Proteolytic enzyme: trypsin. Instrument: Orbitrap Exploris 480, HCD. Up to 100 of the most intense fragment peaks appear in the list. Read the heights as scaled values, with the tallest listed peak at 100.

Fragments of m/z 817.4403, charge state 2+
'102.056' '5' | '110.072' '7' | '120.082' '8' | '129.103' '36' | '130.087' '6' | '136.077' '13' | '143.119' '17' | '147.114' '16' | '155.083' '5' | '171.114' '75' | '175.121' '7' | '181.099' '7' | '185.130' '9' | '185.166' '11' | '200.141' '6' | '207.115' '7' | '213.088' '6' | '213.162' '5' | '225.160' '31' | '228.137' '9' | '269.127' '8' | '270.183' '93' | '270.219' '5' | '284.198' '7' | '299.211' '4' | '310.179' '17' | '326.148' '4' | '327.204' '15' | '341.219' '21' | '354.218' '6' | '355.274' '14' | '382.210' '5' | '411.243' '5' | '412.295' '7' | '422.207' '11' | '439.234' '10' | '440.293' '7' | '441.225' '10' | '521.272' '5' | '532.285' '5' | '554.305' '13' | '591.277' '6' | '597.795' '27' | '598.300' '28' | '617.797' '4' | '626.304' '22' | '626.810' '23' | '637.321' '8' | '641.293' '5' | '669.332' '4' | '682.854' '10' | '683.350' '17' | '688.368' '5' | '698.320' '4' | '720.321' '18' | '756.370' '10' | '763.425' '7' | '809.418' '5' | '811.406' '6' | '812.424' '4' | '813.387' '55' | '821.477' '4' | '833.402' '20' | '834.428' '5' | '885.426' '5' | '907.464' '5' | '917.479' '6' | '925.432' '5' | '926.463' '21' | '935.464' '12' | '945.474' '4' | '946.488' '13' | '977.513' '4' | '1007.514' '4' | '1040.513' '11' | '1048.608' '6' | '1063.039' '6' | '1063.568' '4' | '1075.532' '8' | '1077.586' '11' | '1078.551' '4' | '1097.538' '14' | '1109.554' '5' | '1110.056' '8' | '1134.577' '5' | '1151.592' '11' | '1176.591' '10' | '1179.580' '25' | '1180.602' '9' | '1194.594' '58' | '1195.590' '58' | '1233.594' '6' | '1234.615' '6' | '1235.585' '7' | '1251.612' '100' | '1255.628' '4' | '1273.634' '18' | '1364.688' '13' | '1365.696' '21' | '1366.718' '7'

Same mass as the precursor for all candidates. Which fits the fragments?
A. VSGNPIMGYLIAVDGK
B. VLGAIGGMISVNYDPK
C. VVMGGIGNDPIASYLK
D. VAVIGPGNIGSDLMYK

D (VAVIGPGNIGSDLMYK).

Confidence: 0.99
Explained peaks: {"129.103": "y1-H2O", "130.087": "y1-NH3", "136.077": "imm Y", "143.119": "a2", "147.114": "y1", "155.083": "internal GP", "171.114": "b2", "185.166": "internal VI-CO", "200.141": "internal NI-CO", "213.162": "internal VI", "228.137": "internal NI", "269.127": "internal PGN", "270.183": "b3", "284.198": "internal AVI", "310.179": "y2", "326.148": "internal GPGN", "341.219": "internal AVIG", "382.210": "internal PGNI", "412.295": "a5", "439.234": "internal PGNIG", "440.293": "b5", "441.225": "y3", "554.305": "y4", "597.795": "y11++", "598.300": "y11++ isotope", "617.797": "y12-NH3++", "626.304": "y12++", "626.810": "y12++ isotope", "669.332": "y5", "682.854": "y13++", "756.370": "y6", "813.387": "y7", "926.463": "y8", "1040.513": "y9", "1063.568": "b12-NH3", "1097.538": "y10", "1176.591": "y11-H2O", "1194.594": "y11", "1195.590": "y11 isotope", "1233.594": "y12-H2O", "1251.612": "y12", "1364.688": "y13", "1365.696": "y13 isotope"}
Likely co-fragmented peptide: AYTTRVGEGPFPTELLEETGER, charge 3, m/z 818.07; its peaks: y1 175.121, y5 591.277, y6 720.321, y7 833.402, b9 935.464, y8 946.488, y9 1075.532, b11 1179.580, y11 1273.634